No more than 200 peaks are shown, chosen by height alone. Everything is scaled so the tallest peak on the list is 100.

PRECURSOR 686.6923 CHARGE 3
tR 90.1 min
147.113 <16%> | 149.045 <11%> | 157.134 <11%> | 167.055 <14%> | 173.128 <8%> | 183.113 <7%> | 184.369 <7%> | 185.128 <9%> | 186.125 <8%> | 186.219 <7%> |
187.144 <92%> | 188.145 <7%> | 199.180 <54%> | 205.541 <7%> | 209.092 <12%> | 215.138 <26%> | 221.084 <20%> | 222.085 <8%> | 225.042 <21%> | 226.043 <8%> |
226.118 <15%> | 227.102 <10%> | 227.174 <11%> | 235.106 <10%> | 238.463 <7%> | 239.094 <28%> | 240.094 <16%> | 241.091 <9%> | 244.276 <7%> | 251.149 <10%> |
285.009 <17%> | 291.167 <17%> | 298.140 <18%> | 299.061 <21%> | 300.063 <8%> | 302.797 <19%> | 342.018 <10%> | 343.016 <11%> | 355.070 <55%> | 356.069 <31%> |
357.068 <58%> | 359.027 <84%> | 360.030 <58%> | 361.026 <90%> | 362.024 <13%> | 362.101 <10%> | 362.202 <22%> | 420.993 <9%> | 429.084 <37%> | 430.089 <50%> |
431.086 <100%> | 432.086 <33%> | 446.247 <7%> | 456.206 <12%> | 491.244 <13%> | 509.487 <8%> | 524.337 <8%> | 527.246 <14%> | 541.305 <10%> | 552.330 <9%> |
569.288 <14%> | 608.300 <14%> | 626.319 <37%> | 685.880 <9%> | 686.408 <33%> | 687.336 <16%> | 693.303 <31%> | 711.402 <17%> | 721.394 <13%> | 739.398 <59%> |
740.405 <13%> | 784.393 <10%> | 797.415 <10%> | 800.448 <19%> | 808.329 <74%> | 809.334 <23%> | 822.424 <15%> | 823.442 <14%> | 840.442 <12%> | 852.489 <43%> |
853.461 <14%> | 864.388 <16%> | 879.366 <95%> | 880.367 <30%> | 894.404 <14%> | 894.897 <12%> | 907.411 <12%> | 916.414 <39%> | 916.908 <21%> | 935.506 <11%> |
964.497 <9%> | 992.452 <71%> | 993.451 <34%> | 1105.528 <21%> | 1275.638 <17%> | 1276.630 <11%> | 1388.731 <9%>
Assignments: 147.113 y1, 187.144 a2, 188.145 a2 iso1, 215.138 b2, 291.167 y3, 298.140 int PEA, 362.202 y4, 456.206 int PEASA, 491.244 y5, 569.288 int PEASAL, 693.303 y7, 808.329 y8, 809.334 y8 iso1, 840.442 b9, 879.366 y9, 880.367 y9 iso1, 992.452 y10, 993.451 y10 iso1, 1105.528 y11, 1275.638 y13, 1388.731 y14
Best match: TIPEASALGLILADSDEASGK
Match confidence: very high
Also possible: n/a
Share of listed intensity explained: 29% | Bond coverage: 13 of 20 | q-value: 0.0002 | Taxon: Mus musculus | Measured neutral mass: 2057.055 Da | Stretches of unproven order: T1-I2, P3-A7, S15-D16, S19-G20

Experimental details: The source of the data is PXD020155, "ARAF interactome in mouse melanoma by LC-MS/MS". Organism(s): Mus musculus. Sample details: strain: NRAS-mutated mouse melanoma cells; material: cultured melanoma cells; medium: HAM F-12 with 10% fetal bovine serum; extract: anti-ARAF immunoprecipitation, on-bead tryptic digest. Proteolytic enzyme: trypsin. For these measurements the instrument was Q Exactive HF-X and fragmentation was done by HCD.